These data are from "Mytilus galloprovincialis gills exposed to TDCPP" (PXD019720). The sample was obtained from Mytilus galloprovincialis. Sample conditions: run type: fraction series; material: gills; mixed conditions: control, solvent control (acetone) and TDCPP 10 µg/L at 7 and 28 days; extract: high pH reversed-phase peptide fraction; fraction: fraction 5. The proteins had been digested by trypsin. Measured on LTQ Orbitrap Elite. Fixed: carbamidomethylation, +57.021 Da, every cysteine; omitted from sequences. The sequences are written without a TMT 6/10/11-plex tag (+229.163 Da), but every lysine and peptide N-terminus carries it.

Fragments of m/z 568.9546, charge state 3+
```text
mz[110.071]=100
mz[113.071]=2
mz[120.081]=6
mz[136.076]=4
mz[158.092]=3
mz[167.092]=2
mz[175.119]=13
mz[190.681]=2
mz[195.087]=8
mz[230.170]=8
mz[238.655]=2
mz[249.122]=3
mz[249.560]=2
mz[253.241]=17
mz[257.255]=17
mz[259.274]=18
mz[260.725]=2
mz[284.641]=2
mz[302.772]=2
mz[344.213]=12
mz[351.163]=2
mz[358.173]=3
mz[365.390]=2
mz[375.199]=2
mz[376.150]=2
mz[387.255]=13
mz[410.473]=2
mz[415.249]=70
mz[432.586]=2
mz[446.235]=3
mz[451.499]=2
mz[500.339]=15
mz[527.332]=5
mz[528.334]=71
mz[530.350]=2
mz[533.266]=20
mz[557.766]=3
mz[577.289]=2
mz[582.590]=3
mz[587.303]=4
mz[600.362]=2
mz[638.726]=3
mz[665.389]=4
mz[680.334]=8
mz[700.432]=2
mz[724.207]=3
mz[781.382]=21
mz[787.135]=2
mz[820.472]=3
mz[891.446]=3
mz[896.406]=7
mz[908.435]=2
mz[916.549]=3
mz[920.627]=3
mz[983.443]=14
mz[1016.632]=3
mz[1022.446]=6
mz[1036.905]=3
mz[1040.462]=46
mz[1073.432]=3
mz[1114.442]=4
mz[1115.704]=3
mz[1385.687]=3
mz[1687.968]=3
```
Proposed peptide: NALHGSDTFSAAER, very high, 99%
Chemical formula: C69[13C]4H114N21[15N]O25
Monoisotopic mass: 1703.8430 Da
Precursor error: -0.6 ppm
Residues the ladder does not order: A12-E13
Marked peaks: 175.119 = y1; 375.199 = y3; 446.235 = y4; 533.266 = y5; 680.334 = y6; 781.382 = y7; 896.406 = y8; 983.443 = y9; 1040.462 = y10; 344.213 = b1; 415.249 = b2; 528.334 = b3; 665.389 = b4; 158.092 = y1-NH3; 358.173 = y3-NH3; 1022.446 = y10-H2O; 387.255 = a2; 500.339 = a3; 167.092 = internal HG-CO; 195.087 = internal HG; 249.122 = internal TF; 110.071 = imm(H); 120.081 = imm(F); 230.170 = whole tag